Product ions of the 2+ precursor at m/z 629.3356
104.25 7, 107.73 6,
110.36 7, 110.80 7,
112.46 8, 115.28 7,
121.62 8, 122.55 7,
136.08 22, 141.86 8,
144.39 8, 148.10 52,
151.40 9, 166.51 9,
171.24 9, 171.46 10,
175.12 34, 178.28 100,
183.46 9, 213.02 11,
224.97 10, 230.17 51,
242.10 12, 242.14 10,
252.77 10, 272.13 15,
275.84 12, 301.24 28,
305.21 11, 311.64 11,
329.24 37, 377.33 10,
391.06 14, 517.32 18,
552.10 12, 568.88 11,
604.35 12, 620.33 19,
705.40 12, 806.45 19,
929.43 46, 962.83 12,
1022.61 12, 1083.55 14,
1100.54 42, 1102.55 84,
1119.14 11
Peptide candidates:
1) (+229.16)-VTSSTTYNR | 99%
Precursor mass error: +0.2 ppm
Matched intensity: 37%
Bond coverage: 6 of 8
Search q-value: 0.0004
Precursor neutral mass: 1256.657 Da
Annotation: 175.12 y1, 929.43 y8, 329.24 b1, 517.32 b3, 604.35 b4, 705.40 b5, 806.45 b6, 1083.55 b8, 272.13 y2-NH3, 301.24 a1, 620.33 prec-H2O++, 136.08 imm. Y, 230.17 intact tag

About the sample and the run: Species in the dataset: Canis lupus familiaris and Angiostrongylus vasorum. The study asks which canine blood proteins are cleaved by excretory/secretory proteins (ESP, containing proteases) of the nematode Angiostrongylus vasorum. Plasma and serum from 5 healthy dogs were incubated with ESP or PBS. N-terminal peptides were enriched by TAILS with TMT10plex labelling, so each run holds all 10 samples of one material, injected in technical triplicate. enzyme=trypsin. Which instrument and fragmentation? Orbitrap Fusion Lumos and HCD.